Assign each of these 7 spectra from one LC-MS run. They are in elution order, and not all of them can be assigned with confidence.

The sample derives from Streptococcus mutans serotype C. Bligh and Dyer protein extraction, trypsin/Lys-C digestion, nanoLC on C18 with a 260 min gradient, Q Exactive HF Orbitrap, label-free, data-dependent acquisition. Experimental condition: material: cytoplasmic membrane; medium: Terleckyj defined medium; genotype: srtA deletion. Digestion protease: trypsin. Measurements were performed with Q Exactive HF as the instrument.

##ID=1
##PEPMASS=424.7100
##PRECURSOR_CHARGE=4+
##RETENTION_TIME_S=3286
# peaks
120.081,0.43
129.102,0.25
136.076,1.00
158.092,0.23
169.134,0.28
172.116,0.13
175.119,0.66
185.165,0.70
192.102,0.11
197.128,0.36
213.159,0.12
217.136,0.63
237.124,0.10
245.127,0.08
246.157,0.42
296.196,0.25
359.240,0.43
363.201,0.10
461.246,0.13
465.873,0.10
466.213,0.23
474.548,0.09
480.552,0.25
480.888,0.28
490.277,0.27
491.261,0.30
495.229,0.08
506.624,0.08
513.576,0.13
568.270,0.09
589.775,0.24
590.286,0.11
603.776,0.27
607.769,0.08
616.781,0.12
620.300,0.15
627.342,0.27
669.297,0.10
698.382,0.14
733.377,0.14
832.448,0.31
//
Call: IVYTPLHGTGEMLAR with a calcium ion in place of two protons (+37.947 Da) (unlocalised) (prob. 40%)
Peak identities: {"Y immonium": 136.076, "y1-NH3": 158.092, "y1": 175.119, "a2": 185.165, "b2": 213.159, "y2": 246.157, "y3": 359.240, "y4": 490.277, "y13³⁺": 495.229, "b11²⁺": 603.776, "b12²⁺": 669.297}

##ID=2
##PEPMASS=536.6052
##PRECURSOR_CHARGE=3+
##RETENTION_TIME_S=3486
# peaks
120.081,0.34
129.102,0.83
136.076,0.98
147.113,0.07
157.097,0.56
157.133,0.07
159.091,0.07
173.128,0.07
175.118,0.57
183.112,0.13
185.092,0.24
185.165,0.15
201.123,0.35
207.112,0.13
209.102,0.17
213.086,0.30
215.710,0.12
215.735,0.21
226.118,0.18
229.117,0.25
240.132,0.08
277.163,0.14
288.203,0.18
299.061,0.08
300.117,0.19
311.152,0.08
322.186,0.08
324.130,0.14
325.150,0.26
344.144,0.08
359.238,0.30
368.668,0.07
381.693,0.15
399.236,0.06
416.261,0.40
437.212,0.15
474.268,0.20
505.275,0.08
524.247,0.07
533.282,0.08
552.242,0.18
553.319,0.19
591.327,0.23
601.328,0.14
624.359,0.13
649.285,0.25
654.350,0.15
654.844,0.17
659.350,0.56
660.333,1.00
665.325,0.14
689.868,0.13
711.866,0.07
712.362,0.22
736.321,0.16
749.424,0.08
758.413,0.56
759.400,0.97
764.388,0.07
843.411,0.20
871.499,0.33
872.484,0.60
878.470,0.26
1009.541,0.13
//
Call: SPDLDAHLVGEN[Deamidated]IAR (prob. 98%)
Peak identities: {"a2": 157.097, "y1": 175.118, "b2": 185.092, "b3": 300.117, "int. AHL": 322.186, "int. DAH": 324.130, "int. DLD": 344.144, "y3": 359.238, "b7²⁺": 368.668, "int. LDAH": 437.212, "y4": 474.268, "y9²⁺": 505.275, "y12²⁺": 654.844, "y6": 660.333, "y13²⁺": 712.362, "b7": 736.321, "y7": 759.400, "y8": 872.484, "y9": 1009.541}

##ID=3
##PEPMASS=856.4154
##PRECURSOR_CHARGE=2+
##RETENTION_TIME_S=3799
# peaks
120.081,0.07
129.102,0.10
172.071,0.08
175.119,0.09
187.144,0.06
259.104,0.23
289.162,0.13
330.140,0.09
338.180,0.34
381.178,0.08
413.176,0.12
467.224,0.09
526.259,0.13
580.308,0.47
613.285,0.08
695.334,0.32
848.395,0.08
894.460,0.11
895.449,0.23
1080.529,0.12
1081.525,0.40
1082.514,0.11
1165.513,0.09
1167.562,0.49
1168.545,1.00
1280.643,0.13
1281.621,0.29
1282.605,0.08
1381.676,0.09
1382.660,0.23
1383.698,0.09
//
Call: GSNATISGESLN[Deamidated]LEYR (prob. 99%)
Peak identities: {"y1": 175.119, "b3": 259.104, "b4": 330.140, "y2": 338.180, "b5-H2O": 413.176, "y3": 467.224, "b6-H2O": 526.259, "y4": 580.308, "b7-H2O": 613.285, "y5": 695.334, "y7": 895.449, "y9": 1081.525, "y10": 1168.545, "y11": 1281.621, "y12": 1382.660}

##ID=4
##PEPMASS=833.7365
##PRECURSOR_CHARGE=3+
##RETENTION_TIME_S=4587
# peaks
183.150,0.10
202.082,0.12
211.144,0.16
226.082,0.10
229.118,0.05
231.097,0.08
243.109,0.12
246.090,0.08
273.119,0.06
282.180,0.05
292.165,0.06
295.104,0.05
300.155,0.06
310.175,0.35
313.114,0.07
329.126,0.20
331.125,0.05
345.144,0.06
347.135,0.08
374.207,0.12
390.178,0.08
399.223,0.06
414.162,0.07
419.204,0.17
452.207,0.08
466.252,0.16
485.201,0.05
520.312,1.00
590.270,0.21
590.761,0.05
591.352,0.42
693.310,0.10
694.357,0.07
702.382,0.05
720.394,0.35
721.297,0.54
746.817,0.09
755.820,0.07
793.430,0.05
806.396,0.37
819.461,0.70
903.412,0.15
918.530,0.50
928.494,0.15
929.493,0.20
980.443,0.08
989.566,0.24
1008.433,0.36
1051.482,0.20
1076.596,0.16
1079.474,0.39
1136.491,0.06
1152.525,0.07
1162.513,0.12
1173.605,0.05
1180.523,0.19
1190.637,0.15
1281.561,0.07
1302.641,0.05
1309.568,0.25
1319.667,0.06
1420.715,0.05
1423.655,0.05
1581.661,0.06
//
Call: RFDNGMIC[Propionamide]ATENSAVVEAPIYK (prob. 75%)
Peak identities: {"int. PI-CO": 183.150, "int. NS": 202.082, "int. PI": 211.144, "int. VE": 229.118, "int. TE": 231.097, "int. C[Propionamide]A": 246.090, "int. NSA": 273.119, "int. API": 282.180, "y2-H2O": 292.165, "int. VEA": 300.155, "y2": 310.175, "int. ENS-H2O": 313.114, "int. C[Propionamide]AT-H2O": 329.126, "int. ENS": 331.125, "int. C[Propionamide]AT": 347.135, "int. PIY": 374.207, "int. AVVE": 399.223, "b3": 419.204, "y4": 520.312, "b5": 590.270, "b10²⁺": 590.761, "y5": 591.352, "a6": 693.310, "y6-H2O": 702.382, "y6": 720.394, "b6": 721.297, "b13-H2O²⁺": 746.817, "b13²⁺": 755.820, "y7": 819.461, "y8": 918.530, "a8": 980.443, "y9": 989.566, "b8": 1008.433, "a9": 1051.482, "y10": 1076.596, "b9": 1079.474, "a10": 1152.525, "b10-H2O": 1162.513, "y11-NH3": 1173.605, "b10": 1180.523, "y11": 1190.637, "a11": 1281.561, "y12-NH3": 1302.641, "b11": 1309.568, "y12": 1319.667, "y13": 1420.715, "b14": 1581.661}

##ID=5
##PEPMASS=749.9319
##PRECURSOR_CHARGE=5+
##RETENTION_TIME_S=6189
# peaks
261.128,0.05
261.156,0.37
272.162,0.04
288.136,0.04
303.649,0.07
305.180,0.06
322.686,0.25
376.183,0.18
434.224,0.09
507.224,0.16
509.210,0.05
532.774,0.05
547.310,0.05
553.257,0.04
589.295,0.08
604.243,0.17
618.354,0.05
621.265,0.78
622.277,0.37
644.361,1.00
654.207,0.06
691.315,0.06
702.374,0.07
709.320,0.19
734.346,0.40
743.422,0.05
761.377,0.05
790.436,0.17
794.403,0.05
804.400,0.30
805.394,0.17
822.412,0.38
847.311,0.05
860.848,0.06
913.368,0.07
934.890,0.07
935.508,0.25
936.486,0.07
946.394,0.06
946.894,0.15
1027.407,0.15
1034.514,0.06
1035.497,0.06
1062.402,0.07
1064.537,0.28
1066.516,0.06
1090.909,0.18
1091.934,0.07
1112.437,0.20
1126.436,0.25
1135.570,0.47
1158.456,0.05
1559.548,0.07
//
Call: AANDHLSILEAWSDNDTPYLHDDGDNMINMDNK as its M+1 isotope (prob. 70%); AANDHLSILEAWSDNDTPYLHDDGDN[Deamidated]MINMDNK (prob. 15%)
Deamidation and a 13C precursor both add about 1 Da.
Peak identities, taking the likeliest candidate: {"y2": 261.156, "y3": 376.183, "y4": 507.224, "b5": 509.210, "b10²⁺": 532.774, "y5-NH3": 604.243, "y5": 621.265, "b7-H2O": 691.315, "b7": 709.320, "y6": 734.346, "b8-H2O": 804.400, "b8-NH3": 805.394, "b8": 822.412, "b9": 935.508, "y16²⁺": 946.394, "y16²⁺ 13C": 946.894, "b10": 1064.537, "b11": 1135.570}

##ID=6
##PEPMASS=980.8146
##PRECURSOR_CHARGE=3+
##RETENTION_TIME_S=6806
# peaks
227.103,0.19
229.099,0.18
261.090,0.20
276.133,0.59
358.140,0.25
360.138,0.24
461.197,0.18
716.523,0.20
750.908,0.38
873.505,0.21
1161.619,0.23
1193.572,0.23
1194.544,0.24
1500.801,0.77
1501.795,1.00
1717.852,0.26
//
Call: MPMEGFGVFQVTDPEIC[Carbamidomethyl]KESVLNAIK as its M+1 isotope (prob. 55%)
Peak identities: {"b2": 229.099, "int. PME": 358.140, "b3": 360.138, "y13²⁺": 750.908, "y8": 873.505, "y10": 1161.619, "y13": 1500.801, "y13 13C": 1501.795}

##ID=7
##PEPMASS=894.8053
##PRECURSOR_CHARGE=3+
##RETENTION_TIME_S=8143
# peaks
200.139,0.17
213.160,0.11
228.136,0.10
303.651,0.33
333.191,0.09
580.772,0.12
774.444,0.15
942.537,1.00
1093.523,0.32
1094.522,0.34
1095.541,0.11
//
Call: NLWKEYENTLSFTLPALGASIWK as its M+1 isotope (prob. 60%)
Peak identities: {"a2": 200.139, "b2": 228.136, "y2": 333.191, "b9-H2O²⁺": 580.772, "y7": 774.444, "y9": 942.537}